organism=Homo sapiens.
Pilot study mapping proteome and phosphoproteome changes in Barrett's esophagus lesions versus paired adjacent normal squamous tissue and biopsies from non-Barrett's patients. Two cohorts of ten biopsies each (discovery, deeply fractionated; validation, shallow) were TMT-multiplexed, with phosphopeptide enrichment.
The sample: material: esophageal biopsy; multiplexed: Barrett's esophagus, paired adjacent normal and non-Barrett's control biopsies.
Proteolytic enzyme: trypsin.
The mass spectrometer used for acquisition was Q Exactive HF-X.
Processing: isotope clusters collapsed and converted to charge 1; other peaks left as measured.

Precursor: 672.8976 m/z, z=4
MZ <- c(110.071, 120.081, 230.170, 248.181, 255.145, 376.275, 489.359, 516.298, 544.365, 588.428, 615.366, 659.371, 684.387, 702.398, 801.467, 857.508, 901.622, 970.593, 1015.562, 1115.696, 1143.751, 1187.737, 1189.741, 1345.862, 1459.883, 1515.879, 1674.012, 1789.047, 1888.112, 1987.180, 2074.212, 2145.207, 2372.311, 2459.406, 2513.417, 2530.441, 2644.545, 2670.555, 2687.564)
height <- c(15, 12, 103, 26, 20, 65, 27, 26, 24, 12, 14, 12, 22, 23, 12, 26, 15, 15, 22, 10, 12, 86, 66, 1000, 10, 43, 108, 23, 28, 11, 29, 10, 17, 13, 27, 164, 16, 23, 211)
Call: (tmt)-TANVSVVDLTC(cam)RLEK(tmt)PAK(tmt) - very strong, 99%
Mods: a TMT 6/10/11-plex tag on the N-terminus, carbamidomethylation on C11, a TMT 6/10/11-plex tag on K15 and a TMT 6/10/11-plex tag on K18
Elemental formula: C109[13C]12H209N28[15N]3O34S
Error: +0.0 ppm
Share of listed intensity explained: 23%
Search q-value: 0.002
Source protein: Glyceraldehyde-3-phosphate dehydrogenase (GAPDH, P04406)
Location: 237-254
Species: Homo sapiens
Order not shown by the fragments: T1-N3, L9-T10, C11-R12, L13-E14, P16-A17
Fragment matches: 376.275 -> y1, 544.365 -> y3, 901.622 -> y4, 1143.751 -> y6, 1459.883 -> y8, 1674.012 -> y10, 1789.047 -> y11, 1888.112 -> y12, 1987.180 -> y13, 2074.212 -> y14, 516.298 -> b3, 615.366 -> b4, 702.398 -> b5, 801.467 -> b6, 1015.562 -> b8, 2145.207 -> b15, 684.387 -> b5-18, 230.170 -> intact tag